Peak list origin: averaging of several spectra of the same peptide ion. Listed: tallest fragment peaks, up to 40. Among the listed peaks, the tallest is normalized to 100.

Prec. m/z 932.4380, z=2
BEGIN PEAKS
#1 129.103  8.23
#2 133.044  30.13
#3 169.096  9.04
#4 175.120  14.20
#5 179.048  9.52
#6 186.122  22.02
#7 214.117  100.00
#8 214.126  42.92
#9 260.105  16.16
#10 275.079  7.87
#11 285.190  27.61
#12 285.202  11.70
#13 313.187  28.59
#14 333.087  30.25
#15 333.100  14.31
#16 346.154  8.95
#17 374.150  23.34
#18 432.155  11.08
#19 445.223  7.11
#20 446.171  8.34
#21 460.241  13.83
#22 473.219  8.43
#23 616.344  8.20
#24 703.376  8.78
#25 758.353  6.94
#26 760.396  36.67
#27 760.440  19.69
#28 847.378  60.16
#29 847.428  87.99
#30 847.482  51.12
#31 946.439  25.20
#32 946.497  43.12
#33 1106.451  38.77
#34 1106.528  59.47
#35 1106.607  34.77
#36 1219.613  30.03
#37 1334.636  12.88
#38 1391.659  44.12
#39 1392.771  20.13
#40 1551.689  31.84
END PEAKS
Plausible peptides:
  GGVVC[Carbamidomethyl]GDLC[Carbamidomethyl]VSGSRPVTGS (99%)
Molecular formula: C74H126N24O28S2
Intensity explained: 63%
Bonds covered: 12 of 18
Order not fixed by the main ion series: G1-V3, P15-S19
Fragment assignments: imm. C(cam) at 133.044; a_3 at 186.122; b_3 at 214.117; internal VC[Carbamidomethyl] at 260.105; a_4 at 285.190; b_4 at 313.187; internal C[Carbamidomethyl]GD at 333.087; internal VC[Carbamidomethyl]GD at 432.155; a_5 at 445.223; internal C[Carbamidomethyl]GDL at 446.171; y_5 at 460.241; b_5 at 473.219; y_6 at 616.344; y_7 at 703.376; b_8 at 758.353; y_8 at 760.396; y_9 at 847.428; y_10 at 946.497; y_11 at 1106.528; y_12 at 1219.613; y_13 at 1334.636; y_14 at 1391.659; y_15 at 1551.689

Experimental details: Sample from Homo sapiens. Spectra were acquired by HCD fragmentation.